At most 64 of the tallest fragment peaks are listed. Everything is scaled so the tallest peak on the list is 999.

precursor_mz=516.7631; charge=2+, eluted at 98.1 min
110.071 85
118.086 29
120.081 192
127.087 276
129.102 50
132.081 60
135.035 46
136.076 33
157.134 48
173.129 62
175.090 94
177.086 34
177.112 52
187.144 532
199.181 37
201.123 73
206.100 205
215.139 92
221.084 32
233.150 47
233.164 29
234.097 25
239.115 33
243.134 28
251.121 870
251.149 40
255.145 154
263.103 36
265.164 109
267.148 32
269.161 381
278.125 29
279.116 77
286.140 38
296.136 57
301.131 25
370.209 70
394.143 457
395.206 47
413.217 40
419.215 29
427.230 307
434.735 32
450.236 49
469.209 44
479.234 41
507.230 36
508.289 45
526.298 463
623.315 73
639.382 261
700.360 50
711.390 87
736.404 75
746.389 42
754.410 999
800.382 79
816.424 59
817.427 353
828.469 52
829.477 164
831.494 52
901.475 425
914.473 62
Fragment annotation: y2+ +HL (269.161); y3+ +T (370.209); y4+ +G (427.230); y5+ +V (526.298); y6+ +I (639.382); y7+ +D (754.410); y8+ +F (901.475); b2+ +MF (279.116); b3+ +D (394.143); b4+ +I (507.230); y2-H2O+ (251.149); y5-H2O+ (508.289); y7-H2O+ (736.404); a2+ (251.121); a4+ (479.234); internal TH (239.115); internal FD (263.103); internal GTH-H2O (278.125); internal GTH (296.136); internal VGTH (395.206); H immonium (110.071); F immonium (120.081)
Candidates, best first:
#1 MFDIVGTHL (0.99)
PTMs: none
Calculated mass: 1031.5110 Da
Error: +0.6 ppm
Protein match: Death effector domain-containing protein (DEDD, O75618)

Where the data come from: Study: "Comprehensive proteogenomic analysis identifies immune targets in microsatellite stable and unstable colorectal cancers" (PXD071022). Origin (species): Homo sapiens. Conditions of this sample: material: primary tumor tissue (rectum); clinical group: rectum adenocarcinoma; extract: HLA class I peptides (W6/32 immunoprecipitation). The samples were not digested with a protease. Acquired on Orbitrap Ascend.